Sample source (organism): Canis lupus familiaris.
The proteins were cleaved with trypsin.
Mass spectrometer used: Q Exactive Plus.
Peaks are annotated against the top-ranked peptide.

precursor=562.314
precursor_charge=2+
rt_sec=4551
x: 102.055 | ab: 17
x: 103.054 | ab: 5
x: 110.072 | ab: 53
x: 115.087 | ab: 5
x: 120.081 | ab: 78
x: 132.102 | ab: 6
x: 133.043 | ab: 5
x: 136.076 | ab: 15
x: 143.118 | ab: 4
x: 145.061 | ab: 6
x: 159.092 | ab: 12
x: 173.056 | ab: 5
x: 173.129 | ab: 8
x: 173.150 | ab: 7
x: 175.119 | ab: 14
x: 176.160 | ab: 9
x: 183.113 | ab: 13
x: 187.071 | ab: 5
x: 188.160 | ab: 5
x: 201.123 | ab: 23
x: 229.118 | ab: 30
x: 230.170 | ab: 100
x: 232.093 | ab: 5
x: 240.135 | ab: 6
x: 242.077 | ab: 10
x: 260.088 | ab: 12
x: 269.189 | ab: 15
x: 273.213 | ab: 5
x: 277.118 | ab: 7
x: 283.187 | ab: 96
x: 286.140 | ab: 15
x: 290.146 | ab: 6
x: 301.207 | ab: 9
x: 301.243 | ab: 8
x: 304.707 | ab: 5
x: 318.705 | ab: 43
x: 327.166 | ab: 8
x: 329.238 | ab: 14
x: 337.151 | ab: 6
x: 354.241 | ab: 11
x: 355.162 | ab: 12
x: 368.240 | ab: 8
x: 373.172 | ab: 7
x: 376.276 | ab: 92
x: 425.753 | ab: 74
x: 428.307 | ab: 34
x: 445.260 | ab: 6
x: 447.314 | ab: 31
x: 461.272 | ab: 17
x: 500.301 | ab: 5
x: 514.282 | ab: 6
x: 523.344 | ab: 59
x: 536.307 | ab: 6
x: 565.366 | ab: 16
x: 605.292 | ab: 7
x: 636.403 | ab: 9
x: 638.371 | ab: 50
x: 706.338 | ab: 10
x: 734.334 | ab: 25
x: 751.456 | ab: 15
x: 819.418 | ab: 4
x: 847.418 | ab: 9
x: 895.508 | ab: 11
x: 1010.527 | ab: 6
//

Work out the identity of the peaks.
376.276 y1, 523.344 y2, 638.371 y3, 751.456 y4, 895.508 y6, 1010.527 y7, 229.118 b2, 286.140 b3, 373.172 b4, 355.162 b4-H2O, 201.123 a2, 242.077 int. DGS-H2O, 260.088 int. DGS, 120.081 immonium F, 230.170 tag ion

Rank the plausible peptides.
LDGSLDFK[TMT6plex] - 0.99

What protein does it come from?
Fibrinogen gamma chain (FGG, A0A8P0TNR1), residues 224 to 231.

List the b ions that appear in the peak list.
b2, b3 and b4.

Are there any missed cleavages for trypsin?
The peptide contains none.